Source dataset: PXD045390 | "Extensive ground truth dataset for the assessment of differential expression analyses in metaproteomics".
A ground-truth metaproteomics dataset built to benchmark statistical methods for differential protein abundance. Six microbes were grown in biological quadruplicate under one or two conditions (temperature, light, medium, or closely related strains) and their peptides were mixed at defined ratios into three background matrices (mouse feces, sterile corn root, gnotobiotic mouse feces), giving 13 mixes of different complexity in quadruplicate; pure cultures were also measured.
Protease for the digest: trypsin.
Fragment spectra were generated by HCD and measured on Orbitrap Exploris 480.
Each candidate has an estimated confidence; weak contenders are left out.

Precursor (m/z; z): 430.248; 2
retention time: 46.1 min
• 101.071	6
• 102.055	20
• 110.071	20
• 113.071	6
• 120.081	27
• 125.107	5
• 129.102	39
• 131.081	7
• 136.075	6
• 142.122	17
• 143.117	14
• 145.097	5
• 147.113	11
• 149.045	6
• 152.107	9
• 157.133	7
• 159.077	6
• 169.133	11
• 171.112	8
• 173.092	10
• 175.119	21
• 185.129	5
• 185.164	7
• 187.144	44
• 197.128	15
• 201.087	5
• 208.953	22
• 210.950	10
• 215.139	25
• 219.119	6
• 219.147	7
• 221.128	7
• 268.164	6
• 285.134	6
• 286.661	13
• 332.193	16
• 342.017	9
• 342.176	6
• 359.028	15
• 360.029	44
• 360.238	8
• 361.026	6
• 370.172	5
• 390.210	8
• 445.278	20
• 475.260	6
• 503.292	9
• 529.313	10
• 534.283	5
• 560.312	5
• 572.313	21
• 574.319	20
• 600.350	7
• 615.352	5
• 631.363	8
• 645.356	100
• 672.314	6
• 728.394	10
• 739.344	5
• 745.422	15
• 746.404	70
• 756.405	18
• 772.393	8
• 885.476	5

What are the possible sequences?
LTAELGGAK, very strong

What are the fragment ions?
immonium E (102.055); y1-H2O+ (129.102); y1+ (147.113); a2+ (187.144); b2-H2O+ (197.128); b2+ (215.139); b3-H2O+ (268.164); y4+ (332.193); y5+ (445.278); y6+ (574.319); y7+ (645.356); y8-H2O+ (728.394); y8+ (746.404)
Probable co-eluting peptide: GTM[+15.9949]VLAEPDGRK/3 at m/z 430.55, with b2+ (159.077); y3+ (360.238); y4+ (475.260); y5+ (572.313); y7+ (772.393); y8+ (885.476)